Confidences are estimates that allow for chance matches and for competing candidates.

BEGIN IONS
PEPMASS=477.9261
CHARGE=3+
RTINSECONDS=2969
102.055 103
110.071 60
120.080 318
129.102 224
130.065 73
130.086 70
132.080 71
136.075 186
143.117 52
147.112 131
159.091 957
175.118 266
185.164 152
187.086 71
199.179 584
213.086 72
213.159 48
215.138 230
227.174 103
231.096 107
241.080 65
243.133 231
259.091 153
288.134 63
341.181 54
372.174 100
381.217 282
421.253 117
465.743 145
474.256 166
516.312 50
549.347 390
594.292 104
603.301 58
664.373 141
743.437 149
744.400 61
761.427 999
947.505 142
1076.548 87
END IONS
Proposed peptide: LLEEWPDKFVR 99%
Mass error: +0.5 ppm | Matched intensity: 81% | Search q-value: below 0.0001 | Source protein: Uncharacterized protein (PTTT1_LOCUS54266, A0A8J9X8X3) | Protein positions: 138-148 | Protein's organism: Phaeodactylum tricornutum | Neutral mass: 1430.756 Da | Order not fixed by the main ion series: F9-V10
Labelled peaks: imm E at 102.06; imm F at 120.08; imm W at 159.09; y1 at 175.12; a2 at 199.18; PD internal at 213.09; LE-CO internal at 215.14; b2 at 227.17; EE-CO internal at 231.10; EE-H2O internal at 241.08; LE internal at 243.13; EE internal at 259.09; PDK internal at 341.18; LEE internal at 372.17; y6++ at 381.22; y3 at 421.25; y7-NH3++ at 465.74; y7++ at 474.26; y4 at 549.35; y9-H2O++ at 594.29; y9++ at 603.30; y5 at 664.37; y6-NH3 at 744.40; y6 at 761.43; y7 at 947.51; y8 at 1076.55

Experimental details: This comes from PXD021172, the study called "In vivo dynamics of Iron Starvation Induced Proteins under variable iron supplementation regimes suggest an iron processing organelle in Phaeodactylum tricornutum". The specimen is from Phaeodactylum tricornutum. Recorded for this sample: material: cells. Digestion of the proteins employed trypsin. Instrument = Q Exactive Plus.